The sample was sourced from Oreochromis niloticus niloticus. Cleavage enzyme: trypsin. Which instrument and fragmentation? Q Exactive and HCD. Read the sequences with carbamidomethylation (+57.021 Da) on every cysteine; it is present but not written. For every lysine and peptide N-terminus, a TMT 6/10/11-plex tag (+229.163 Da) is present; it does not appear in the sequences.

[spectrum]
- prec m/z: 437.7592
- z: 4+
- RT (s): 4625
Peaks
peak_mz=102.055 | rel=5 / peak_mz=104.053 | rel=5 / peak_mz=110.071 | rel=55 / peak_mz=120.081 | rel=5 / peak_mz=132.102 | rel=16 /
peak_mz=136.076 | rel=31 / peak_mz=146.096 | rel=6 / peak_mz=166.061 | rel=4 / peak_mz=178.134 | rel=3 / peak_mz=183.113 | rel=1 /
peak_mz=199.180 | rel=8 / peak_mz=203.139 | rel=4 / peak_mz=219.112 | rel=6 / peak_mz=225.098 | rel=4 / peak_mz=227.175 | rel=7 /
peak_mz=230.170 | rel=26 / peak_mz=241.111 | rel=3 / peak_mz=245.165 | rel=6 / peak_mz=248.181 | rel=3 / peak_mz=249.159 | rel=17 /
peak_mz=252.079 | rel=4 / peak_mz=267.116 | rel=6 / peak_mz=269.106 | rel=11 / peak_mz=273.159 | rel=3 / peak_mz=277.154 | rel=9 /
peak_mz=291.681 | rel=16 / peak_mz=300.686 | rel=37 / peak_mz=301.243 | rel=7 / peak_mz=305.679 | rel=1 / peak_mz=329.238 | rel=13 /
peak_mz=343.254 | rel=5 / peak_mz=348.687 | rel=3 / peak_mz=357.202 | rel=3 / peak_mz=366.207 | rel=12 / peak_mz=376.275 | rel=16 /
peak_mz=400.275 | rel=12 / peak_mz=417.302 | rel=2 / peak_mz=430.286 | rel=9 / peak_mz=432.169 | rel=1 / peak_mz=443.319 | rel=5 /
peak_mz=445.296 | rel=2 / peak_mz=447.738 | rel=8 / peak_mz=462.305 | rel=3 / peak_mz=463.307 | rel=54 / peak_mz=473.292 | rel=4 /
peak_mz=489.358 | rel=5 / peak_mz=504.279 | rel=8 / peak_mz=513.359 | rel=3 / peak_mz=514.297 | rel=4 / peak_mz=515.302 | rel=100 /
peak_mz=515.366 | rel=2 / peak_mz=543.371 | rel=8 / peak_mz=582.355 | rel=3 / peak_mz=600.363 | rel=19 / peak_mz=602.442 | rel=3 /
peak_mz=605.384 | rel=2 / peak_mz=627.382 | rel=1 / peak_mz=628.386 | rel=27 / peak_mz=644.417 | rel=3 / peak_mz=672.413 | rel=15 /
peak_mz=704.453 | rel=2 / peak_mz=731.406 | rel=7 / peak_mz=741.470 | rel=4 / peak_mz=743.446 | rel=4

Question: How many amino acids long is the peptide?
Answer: 11 residues.

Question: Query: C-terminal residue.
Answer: K, lysine.

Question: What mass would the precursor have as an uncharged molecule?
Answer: The calculation (m/z − 1.00728) × 4 returns 1747.008 Da.

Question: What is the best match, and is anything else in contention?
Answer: VADLLLYMHSK
Match confidence: very high, 99%

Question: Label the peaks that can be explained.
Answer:
b3 515.302
immonium H 110.071
y2 463.307
y3++ 300.686
immonium Y 136.076
b4 628.386
intact tag 230.170
y3 600.363
internal LY-CO 249.159
y3-H2O++ 291.681
y1 376.275
b1 329.238
b2 400.275
y4++ 366.207
internal MH 269.106
internal LY 277.154
internal LL-CO 199.180
y6++ 504.279
y5++ 447.738
y4 731.406
a1 301.243
internal LL 227.175
immonium M 104.053
internal HS 225.098
b5 741.470
y4-H2O++ 357.202
y3-H2O 582.355
internal MH-CO 241.111
y2-H2O 445.296
internal YMH 432.169

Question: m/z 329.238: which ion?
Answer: The ion at m/z 329.238 is b1, corresponding to the first residue (V), charge 1+.

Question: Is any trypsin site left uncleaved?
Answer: No.

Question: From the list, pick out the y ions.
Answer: y1, y2, y3, y4, y5 and y6.

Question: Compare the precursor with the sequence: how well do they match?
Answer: The calculated m/z equals 437.7600; accordingly, the error equals -1.8 ppm.